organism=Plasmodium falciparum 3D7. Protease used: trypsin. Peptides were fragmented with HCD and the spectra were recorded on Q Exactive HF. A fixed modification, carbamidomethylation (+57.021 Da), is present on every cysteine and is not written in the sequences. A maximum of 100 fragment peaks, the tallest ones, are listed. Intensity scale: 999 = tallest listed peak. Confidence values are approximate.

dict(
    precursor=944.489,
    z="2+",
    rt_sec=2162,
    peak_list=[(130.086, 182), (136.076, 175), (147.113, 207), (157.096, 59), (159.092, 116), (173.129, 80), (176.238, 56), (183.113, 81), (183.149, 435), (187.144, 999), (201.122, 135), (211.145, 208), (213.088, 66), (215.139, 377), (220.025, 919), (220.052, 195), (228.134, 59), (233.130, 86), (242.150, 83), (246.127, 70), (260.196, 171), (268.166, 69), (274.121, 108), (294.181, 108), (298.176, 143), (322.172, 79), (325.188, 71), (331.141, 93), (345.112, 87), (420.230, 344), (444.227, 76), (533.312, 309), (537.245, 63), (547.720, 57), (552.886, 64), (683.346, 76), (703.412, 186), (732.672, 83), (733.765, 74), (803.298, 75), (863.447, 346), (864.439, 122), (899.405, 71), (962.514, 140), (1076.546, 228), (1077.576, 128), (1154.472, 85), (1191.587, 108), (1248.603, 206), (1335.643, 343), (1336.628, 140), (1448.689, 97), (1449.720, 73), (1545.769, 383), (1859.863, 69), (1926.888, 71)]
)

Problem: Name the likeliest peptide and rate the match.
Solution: TLQPLSGN(deam)NVCGLLCIK
ID confidence: 0.85
Lower-ranked matches: TLQPLSGNN(deam)VCGLLCIK 0.15

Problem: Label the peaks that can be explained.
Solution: y1-NH3 130.086, y1 147.113, int(LS-CO) 173.129, int(LS-H2O) 183.113, int(PL-CO) 183.149, a2 187.144, int(LS) 201.122, int(PL) 211.145, b2 215.139, int(LQ) 242.150, int(LC-CO) 246.127, y2 260.196, int(LC) 274.121, int(PLS) 298.176, b3-H2O 325.188, int(CGL) 331.141, y3 420.230, int(CGLL) 444.227, y4 533.312, y6 703.412, y7 863.447, y8 962.514, y9 1076.546, y10 1191.587, y11 1248.603, y12 1335.643, y14 1545.769

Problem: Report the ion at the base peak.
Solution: m/z 187.144 is identified as a2, representing the first 2 residues (TL), charge 1+, minus CO.

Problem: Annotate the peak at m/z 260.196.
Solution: That peak, m/z 260.196, is y2: the last 2 residues (IK), charge 1+.

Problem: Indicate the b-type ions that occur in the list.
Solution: b2.

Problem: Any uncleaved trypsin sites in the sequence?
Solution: No.